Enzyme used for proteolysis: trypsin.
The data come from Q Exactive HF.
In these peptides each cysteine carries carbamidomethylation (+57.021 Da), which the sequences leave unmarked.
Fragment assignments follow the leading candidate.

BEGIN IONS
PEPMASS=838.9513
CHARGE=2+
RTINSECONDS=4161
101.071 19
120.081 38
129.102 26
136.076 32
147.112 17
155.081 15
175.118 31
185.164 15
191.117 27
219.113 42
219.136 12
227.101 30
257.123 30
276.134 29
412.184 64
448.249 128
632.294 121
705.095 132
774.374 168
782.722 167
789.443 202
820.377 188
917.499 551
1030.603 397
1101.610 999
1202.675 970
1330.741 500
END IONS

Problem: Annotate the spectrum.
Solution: imm Q = 101.071, imm F = 120.081, y1 = 175.118, a2 = 191.117, b2 = 219.113, int(QQ) = 257.123, int(FQ) = 276.134, y4 = 448.249, y7 = 789.443, y8 = 917.499, y9 = 1030.603, y10 = 1101.610, y11 = 1202.675, y12 = 1330.741

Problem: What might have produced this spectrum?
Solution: AFQQTALQELVTATR (high, 99%)

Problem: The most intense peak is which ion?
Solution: The identity of the m/z 1101.610 peak is y10: the last 10 residues (ALQELVTATR), charge 1+.

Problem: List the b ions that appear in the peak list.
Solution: b2.

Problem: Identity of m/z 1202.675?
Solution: For m/z 1202.675, the assignment is y11: the last 11 residues (TALQELVTATR), charge 1+.